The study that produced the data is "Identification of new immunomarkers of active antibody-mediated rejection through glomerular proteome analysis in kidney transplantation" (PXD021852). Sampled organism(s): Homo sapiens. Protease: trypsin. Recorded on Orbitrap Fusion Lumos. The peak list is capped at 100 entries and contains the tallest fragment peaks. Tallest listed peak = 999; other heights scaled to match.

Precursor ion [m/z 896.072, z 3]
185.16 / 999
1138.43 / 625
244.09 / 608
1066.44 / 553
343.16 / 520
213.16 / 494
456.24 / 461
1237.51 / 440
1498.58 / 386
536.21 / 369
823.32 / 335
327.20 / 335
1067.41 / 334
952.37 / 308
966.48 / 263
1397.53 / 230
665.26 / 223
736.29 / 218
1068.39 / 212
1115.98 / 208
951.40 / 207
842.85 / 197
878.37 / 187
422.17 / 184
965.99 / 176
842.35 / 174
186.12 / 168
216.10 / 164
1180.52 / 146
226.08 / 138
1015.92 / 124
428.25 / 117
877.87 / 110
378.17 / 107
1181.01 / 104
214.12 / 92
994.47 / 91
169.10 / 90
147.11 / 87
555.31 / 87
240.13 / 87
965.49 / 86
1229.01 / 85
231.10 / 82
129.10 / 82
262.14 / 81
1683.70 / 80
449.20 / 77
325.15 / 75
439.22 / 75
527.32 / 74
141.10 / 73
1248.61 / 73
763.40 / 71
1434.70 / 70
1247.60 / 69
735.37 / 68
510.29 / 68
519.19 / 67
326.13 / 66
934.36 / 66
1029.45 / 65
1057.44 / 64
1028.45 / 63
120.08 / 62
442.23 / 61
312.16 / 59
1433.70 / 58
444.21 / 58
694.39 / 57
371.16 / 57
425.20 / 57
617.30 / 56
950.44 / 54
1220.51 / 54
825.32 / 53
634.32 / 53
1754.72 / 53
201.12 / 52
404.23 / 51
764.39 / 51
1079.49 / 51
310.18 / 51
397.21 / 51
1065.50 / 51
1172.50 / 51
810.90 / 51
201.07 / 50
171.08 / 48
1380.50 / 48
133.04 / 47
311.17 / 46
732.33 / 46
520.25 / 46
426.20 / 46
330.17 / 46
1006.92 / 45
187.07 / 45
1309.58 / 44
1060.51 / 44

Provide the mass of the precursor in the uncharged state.
Subtract 1.00728 from the m/z and multiply the result by 3: 2685.194 Da.

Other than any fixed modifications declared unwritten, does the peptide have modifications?
Yes, it carries carbamidomethylation on K10, carbamidomethylation on C12 and carbamidomethylation on C21.

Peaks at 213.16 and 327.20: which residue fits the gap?
The separation is 114.04, consistent with asparagine (N) at residue mass 114.04.

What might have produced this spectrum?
{"LVNEVTEFAK[Carbamidomethyl]TC[Carbamidomethyl]VADESAENC[Carbamidomethyl]DK": "90%"}

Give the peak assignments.
immonium F at 120.08 | y1-H2O at 129.10 | immonium C(cam) at 133.04 | y1 at 147.11 | a2 at 185.16 | internal-VN-CO at 186.12 | internal-AD at 187.07 | internal-VT at 201.12 | b2 at 213.16 | internal-VN at 214.12 | internal-NE-CO at 216.10 | internal-NE-H2O at 226.08 | internal-TE at 231.10 | internal-NE at 244.09 | y2 at 262.14 | b3-NH3 at 310.18 | internal-EVT-H2O at 312.16 | internal-VNE-H2O at 325.15 | b3 at 327.20 | internal-EVT at 330.17 | internal-VNE at 343.16 | internal-TEF at 378.17 | internal-FAK[Carbamidomethyl] at 404.23 | y3 at 422.17 | a4 at 428.25 | b4-NH3 at 439.22 | internal-VNEV at 442.23 | internal-NEVT at 444.21 | internal-TEFA at 449.20 | b4 at 456.24 | y4-NH3 at 519.19 | a5 at 527.32 | y4 at 536.21 | b5 at 555.31 | y5 at 665.26 | y6 at 736.29 | y7 at 823.32 | y14 2+ at 842.35 | y14 2+ isotope at 842.85 | y15 2+ at 877.87 | y15 2+ isotope at 878.37 | y8-H2O at 934.36 | y16 2+ at 951.40 | y8 at 952.37 | y17-H2O 2+ at 1006.92 | y17 2+ at 1015.92 | y18-H2O 2+ at 1057.44 | y18 2+ at 1066.44 | y19 2+ at 1115.98 | y10 at 1138.43 | y21-NH3 2+ at 1229.01 | y12-NH3 at 1380.50 | y12 at 1397.53 | y13 at 1498.58 | y14 at 1683.70 | y15 at 1754.72

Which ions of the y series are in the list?
y1, y2, y3, y4, y5, y6, y7, y8, y10, y12, y13, y14, y15, y16, y17, y18 and y19.